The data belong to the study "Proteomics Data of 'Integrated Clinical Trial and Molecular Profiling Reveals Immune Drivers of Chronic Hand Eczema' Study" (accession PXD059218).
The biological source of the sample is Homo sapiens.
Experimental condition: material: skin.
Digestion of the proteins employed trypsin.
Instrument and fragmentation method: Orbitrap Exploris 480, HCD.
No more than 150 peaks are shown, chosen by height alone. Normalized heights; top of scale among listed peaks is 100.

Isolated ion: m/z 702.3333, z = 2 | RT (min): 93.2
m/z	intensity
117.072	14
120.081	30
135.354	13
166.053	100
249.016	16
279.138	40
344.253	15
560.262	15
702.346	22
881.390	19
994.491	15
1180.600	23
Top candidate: QLSFEEFIMLM[Oxidation] - probable, 90%
Molecular formula: C64H98N12O19S2
Theoretical neutral mass: 1402.6513 Da
Precursor error: +0.6 ppm
Intensity explained: 63%
Taxon: Homo sapiens
Neutral mass: 1402.652 Da
Residues whose order the peaks leave open: Q1-F7
Ions assigned: 120.081 [Imm-F]; 166.053 [y1]; 279.138 [y2]; 881.390 [b7]; 994.491 [b8]